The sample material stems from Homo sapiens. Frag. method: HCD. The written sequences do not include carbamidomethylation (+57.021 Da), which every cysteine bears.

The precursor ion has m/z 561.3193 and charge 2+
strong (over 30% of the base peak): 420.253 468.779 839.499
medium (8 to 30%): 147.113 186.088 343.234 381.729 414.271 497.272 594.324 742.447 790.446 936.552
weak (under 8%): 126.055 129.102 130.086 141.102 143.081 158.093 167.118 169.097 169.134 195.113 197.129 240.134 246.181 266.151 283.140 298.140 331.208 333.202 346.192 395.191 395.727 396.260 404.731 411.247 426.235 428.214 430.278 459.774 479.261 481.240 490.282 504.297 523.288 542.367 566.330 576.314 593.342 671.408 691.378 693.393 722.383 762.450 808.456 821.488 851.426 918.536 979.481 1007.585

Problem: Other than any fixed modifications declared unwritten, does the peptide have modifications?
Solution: Yes, record carbamylation on the N-terminus.

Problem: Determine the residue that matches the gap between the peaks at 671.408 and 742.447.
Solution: Gap of 71.039 observed, consistent with residue mass 71.037 for alanine (A).

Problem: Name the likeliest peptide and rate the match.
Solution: [Carbamyl]-AAPPAEKAPVK
Conf.: high
Alternative assignments: none found

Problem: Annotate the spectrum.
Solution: 129.102 [y1-H2O], 130.086 [y1-NH3], 141.102 [AP-CO internal], 147.113 [y1], 158.093 [a2], 167.118 [PP-CO internal], 169.097 [AP internal], 169.134 [PV-CO internal], 186.088 [b2], 195.113 [PP internal], 197.129 [PV internal], 246.181 [y2], 266.151 [APP internal], 283.140 [b3], 298.140 [PAE internal], 343.234 [y3], 395.191 [PPAE internal], 396.260 [y4-H2O], 411.247 [y8-H2O++], 414.271 [y4], 420.253 [y8++], 426.235 [PAEK internal], 459.774 [y9-H2O++], 468.779 [y9++], 479.261 [b10-H2O++], 497.272 [PAEKA internal], 504.297 [y10++], 523.288 [PPAEK internal], 542.367 [y5], 594.324 [PPAEKA internal], 671.408 [y6], 742.447 [y7], 821.488 [y8-H2O], 839.499 [y8], 918.536 [y9-H2O], 936.552 [y9], 1007.585 [y10]

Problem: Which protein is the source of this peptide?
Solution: Histone H1.2 (H1-2, P16403), residues 11 to 21.

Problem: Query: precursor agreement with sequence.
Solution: The computed m/z is 561.3193; the error is therefore 0.0 ppm.

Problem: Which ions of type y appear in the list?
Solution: y1, y2, y3, y4, y5, y6, y7, y8, y9 and y10.